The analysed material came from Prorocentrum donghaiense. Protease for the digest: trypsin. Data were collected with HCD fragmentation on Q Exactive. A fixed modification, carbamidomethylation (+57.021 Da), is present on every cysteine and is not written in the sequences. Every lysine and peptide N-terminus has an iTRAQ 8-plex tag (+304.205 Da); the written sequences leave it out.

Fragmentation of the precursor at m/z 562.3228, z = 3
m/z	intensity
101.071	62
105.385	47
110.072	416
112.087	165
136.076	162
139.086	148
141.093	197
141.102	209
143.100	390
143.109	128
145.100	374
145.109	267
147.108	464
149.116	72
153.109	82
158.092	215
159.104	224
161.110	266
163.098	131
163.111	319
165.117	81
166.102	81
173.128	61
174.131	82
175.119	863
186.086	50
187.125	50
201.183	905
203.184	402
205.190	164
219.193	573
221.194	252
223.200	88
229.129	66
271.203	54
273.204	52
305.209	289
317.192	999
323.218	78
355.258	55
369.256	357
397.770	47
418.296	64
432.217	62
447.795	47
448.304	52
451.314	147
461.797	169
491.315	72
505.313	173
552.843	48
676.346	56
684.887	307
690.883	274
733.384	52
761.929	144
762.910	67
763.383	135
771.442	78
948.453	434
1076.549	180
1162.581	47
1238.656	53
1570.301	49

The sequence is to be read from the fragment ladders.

The uncharged mass of the precursor at m/z 562.3228 (3+) is 1683.947 Da.

From a start of water plus a proton (19.018), the y ions read from the C-terminal end:
y1 175.119: +156.101 = R
y3 317.192: +142.073 = a gap consistent with A + A
y4 432.217: +115.025 = D
y6 676.346: +244.129 = maybe F + P, or L/I + M; order not shown
y7 763.383: +87.037 = S
y9 948.453: +185.070 = maybe A + N, or G + Q; order not shown
From: last y ion; to: whole peptide (MH+); difference: 736.50 = K(+304.21) with the terminal +304.21

These singly charged ions give only part of the sequence: K[185.070]S[244.129]D[142.073]R.

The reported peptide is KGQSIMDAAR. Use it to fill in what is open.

185.070 = GQ (calculated 185.080)
244.129 = IM (calculated 244.125)
142.073 = AA (calculated 142.074)
The whole peptide comes to 1683.955 Da, against 1683.947 measured.

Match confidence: 0.99
Peaks accounted for: 101.071 (imm(Q)), 112.087 (imm(R-NH3)), 158.092 (y1-NH3), 175.119 (y1), 229.129 (y2-NH3), 317.192 (y3), 369.256 (b1 2+), 397.770 (b2 2+), 432.217 (y4), 461.797 (b3 2+), 505.313 (b4 2+), 552.843 (b5-H2O 2+), 676.346 (y6), 684.887 (b7 2+), 763.383 (y7), 948.453 (y9)